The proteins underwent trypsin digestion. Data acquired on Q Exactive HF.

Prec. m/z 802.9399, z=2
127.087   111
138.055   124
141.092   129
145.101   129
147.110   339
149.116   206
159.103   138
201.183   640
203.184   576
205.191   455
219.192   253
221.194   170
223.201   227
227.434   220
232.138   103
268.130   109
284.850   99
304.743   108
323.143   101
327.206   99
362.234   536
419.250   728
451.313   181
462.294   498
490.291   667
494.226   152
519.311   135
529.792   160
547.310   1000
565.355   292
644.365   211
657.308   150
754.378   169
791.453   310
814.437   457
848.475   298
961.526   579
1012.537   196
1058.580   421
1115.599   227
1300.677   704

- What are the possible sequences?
    (itraq8)-GGAGPP(ox)GPEGGK(itraq8) (0.90)

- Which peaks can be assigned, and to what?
  int. GPP(ox) at 268.130, b1+ at 362.234, b2+ at 419.250, y1+ at 451.313, a3+ at 462.294, b3+ at 490.291, int. PP(ox)GPE at 494.226, y8++ at 529.792, b4+ at 547.310, y3+ at 565.355, b5+ at 644.365, y5+ at 791.453, b7+ at 814.437, y6+ at 848.475, y7+ at 961.526, y8+ at 1058.580, y9+ at 1115.599

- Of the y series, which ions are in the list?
  y1, y3, y5, y6, y7, y8 and y9.

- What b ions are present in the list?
  b1, b2, b3, b4, b5 and b7.

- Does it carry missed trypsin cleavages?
  It has none.